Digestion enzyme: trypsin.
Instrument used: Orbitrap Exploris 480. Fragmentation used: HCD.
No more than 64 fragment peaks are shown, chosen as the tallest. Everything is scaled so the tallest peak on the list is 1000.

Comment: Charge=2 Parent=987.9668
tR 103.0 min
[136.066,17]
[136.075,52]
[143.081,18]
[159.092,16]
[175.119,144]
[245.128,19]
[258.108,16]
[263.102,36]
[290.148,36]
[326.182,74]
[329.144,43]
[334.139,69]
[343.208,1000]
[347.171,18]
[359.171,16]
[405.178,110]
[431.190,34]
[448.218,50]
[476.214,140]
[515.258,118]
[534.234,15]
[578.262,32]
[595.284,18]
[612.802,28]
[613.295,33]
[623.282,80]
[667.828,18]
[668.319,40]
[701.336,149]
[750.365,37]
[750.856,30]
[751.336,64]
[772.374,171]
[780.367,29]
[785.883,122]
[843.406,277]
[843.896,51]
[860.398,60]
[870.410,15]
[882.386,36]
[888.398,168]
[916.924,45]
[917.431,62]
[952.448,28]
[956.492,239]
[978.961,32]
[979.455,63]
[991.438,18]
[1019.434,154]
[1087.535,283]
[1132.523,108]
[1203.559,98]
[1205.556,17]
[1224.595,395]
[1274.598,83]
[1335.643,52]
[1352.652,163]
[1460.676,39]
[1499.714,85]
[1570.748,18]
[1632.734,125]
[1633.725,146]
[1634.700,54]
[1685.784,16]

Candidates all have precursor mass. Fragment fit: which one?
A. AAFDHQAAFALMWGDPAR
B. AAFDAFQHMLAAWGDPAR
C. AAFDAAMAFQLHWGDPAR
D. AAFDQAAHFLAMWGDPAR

B, AAFDAFQHMLAAWGDPAR. Matched b and y ions stand at 16 for A, 31 for B, 19 for C and 16 for D.

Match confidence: very high
Assigned peaks:
y1: 175.119
y3: 343.208
y5: 515.258
y6: 701.336
y7: 772.374
y8: 843.406
y9: 956.492
y10: 1087.535
y11: 1224.595
y11^2: 612.802
y12: 1352.652
y13: 1499.714
y13^2: 750.365
y14: 1570.748
y14^2: 785.883
y15: 1685.784
y16^2: 916.924
y17^2: 952.448
b2: 143.081
b3: 290.148
b4: 405.178
b5: 476.214
b6: 623.282
b7: 751.336
b8: 888.398
b9: 1019.434
b10: 1132.523
b11: 1203.559
b12: 1274.598
b13: 1460.676
b15: 1632.734
y3-17: 326.182
y12-18^2: 667.828
y12-17^2: 668.319
a5: 448.218
a6: 595.284
a9: 991.438
prec-18^2: 978.961
prec-17^2: 979.455
internal FD: 263.102
internal AFD: 334.139
internal AFQ: 347.171
imm W: 159.092
y16^2 13C: 917.431
b15 13C: 1633.725